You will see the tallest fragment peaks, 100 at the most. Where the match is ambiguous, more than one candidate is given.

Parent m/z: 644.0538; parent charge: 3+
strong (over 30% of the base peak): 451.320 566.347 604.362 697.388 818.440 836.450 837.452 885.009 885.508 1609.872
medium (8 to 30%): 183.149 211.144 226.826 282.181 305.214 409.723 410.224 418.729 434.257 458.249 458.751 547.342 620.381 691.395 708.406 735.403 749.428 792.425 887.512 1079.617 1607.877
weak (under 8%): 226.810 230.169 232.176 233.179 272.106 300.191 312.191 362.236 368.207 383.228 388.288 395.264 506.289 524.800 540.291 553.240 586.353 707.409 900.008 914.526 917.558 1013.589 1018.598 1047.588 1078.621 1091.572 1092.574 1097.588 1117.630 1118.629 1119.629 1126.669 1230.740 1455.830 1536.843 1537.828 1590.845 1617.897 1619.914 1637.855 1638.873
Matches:
- [+304.2071]-GITDILVVDNLK[+304.2071], carrying a sodium ion in place of a proton (+21.982 Da) at an undetermined site (40%)
Observed mass: 1929.140 Da
Identified fragments: 451.320 -> y1, 620.381 -> y8++, 691.395 -> b4, 305.214 -> intact tag, 1126.669 -> y7, 1455.830 -> y10, 917.558 -> b6, 914.526 -> y5, 362.236 -> b1, 1013.589 -> y6

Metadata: The sample was digested using trypsin. What were the spectra measured on? Orbitrap Fusion Lumos.